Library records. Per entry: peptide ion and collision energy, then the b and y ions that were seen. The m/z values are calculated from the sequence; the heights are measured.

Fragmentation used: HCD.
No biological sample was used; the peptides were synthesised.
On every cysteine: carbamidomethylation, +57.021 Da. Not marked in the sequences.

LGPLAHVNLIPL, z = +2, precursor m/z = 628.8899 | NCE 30
229.155 (int. 100) "y2";
401.732 (int. 2) "b8^2+";
458.274 (int. 2) "b9^2+";
589.346 (int. 3) "b6";
688.414 (int. 5) "b7";
802.457 (int. 5) "b8";
915.541 (int. 22) "b9";
1028.625 (int. 28) "b10"

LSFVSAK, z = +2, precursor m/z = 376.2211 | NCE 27
147.113 (int. 8) "y1";
201.123 (int. 21) "b2";
218.150 (int. 11) "y2";
276.163 (int. 2) "y5^2+";
305.182 (int. 40) "y3";
404.250 (int. 21) "y4";
551.319 (int. 60) "y5";
638.351 (int. 100) "y6"

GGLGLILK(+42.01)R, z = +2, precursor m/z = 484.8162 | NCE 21
175.119 (int. 11) "y1";
228.134 (int. 15) "b3";
285.156 (int. 22) "b4";
345.224 (int. 18) "y2";
371.253 (int. 10) "y6^2+";
398.240 (int. 45) "b5";
427.795 (int. 18) "y7^2+";
456.305 (int. 2) "y8^2+";
458.309 (int. 69) "y3";
511.324 (int. 30) "b6";
571.393 (int. 100) "y4";
624.408 (int. 8) "b7";
684.477 (int. 25) "y5";
741.498 (int. 68) "y6";
794.513 (int. 5) "b8"

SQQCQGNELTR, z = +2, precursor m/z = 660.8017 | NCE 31
175.119 (int. 23) "y1";
216.098 (int. 74) "b2";
276.167 (int. 29) "y2";
344.156 (int. 23) "b3";
389.251 (int. 22) "y3";
504.187 (int. 10) "b4";
518.293 (int. 8) "y4";
553.256 (int. 9) "y9^2+";
632.336 (int. 16) "y5";
689.358 (int. 79) "y6";
817.416 (int. 57) "y7";
977.447 (int. 100) "y8";
1105.505 (int. 93) "y9"

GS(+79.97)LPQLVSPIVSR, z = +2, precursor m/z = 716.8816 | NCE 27
262.151 (int. 3) "y2";
361.219 (int. 1) "y3";
548.330 (int. 100) "y10^2+";
571.356 (int. 11) "y5";
604.872 (int. 2) "y11^2+";
658.388 (int. 45) "y6";
757.457 (int. 31) "y7";
870.541 (int. 16) "y8";
998.599 (int. 5) "y9";
1095.652 (int. 10) "y10"

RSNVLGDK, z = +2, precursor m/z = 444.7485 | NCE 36
147.113 (int. 86) "y1";
262.140 (int. 23) "y2";
319.161 (int. 37) "y3";
358.183 (int. 42) "b3";
432.245 (int. 10) "y4";
457.252 (int. 100) "b4";
570.336 (int. 28) "b5";
627.357 (int. 43) "b6";
742.384 (int. 52) "b7"

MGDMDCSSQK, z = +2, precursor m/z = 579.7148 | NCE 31
147.113 (int. 9) "y1";
189.069 (int. 18) "b2";
275.171 (int. 5) "y2";
304.096 (int. 41) "b3";
362.203 (int. 11) "y3";
428.170 (int. 4) "y7^2+";
449.235 (int. 13) "y4";
550.164 (int. 3) "b5";
609.266 (int. 30) "y5";
724.293 (int. 48) "y6";
855.333 (int. 31) "y7";
970.360 (int. 33) "y8";
1027.382 (int. 100) "y9"

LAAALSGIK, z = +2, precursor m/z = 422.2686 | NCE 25
147.113 (int. 2) "y1";
185.128 (int. 40) "b2";
256.166 (int. 7) "b3";
317.218 (int. 2) "y3";
327.203 (int. 2) "b4";
330.208 (int. 2) "y7^2+";
404.250 (int. 7) "y4";
517.334 (int. 11) "y5";
588.372 (int. 18) "y6";
659.409 (int. 100) "y7";
730.446 (int. 42) "y8"

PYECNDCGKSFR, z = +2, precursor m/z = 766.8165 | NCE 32
175.119 (int. 23) "y1";
261.123 (int. 67) "b2";
390.166 (int. 28) "b3";
409.219 (int. 44) "y3";
572.237 (int. 26) "y9^2+";
594.336 (int. 18) "y5";
636.758 (int. 49) "y10^2+";
718.290 (int. 36) "y11^2+";
754.366 (int. 49) "y6";
869.393 (int. 28) "y7";
983.436 (int. 44) "y8";
1143.467 (int. 82) "y9";
1272.510 (int. 100) "y10";
1435.573 (int. 21) "y11"